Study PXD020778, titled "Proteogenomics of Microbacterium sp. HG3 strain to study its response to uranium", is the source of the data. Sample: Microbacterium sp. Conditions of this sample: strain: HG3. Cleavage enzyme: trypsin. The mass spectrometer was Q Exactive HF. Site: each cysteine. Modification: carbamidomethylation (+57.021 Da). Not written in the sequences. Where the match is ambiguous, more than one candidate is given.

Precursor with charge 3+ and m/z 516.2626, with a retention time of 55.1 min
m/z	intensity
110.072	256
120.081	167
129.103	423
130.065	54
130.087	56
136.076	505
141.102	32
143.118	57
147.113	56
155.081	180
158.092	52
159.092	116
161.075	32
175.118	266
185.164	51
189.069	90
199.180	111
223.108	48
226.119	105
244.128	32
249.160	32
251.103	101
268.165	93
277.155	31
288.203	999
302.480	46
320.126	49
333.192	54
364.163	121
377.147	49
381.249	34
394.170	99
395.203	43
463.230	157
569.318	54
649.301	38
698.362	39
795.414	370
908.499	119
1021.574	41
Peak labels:
* 147.11 = y(1) +K
* 333.19 = y(2) +W
* 569.32 = y(4) +HV
* 698.36 = y(5) +E
* 795.41 = y(6) +P
* 908.50 = y(7) +L
* 1021.57 = y(8) +I
* 189.07 = b(2) +MG
* 129.10 = y(1)-H2O
* 130.09 = y(1)-NH3
* 161.08 = a(2)
* 364.16 = internal-PEH
* 463.23 = internal-PEHV
* 110.07 = Imm-H
* 136.08 = Imm-Y
* 159.09 = Imm-W
ID: MGSSYILPEHVWK (prob. 0.99)
Formula: C72H107N17O19S
Precursor mass error: +0.6 ppm
Intensity explained: 47%
Bonds covered: 8 of 12
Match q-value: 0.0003
Observed mass: 1545.766 Da
Order not shown by the fragments: M1-G2, S3-Y5, H10-V11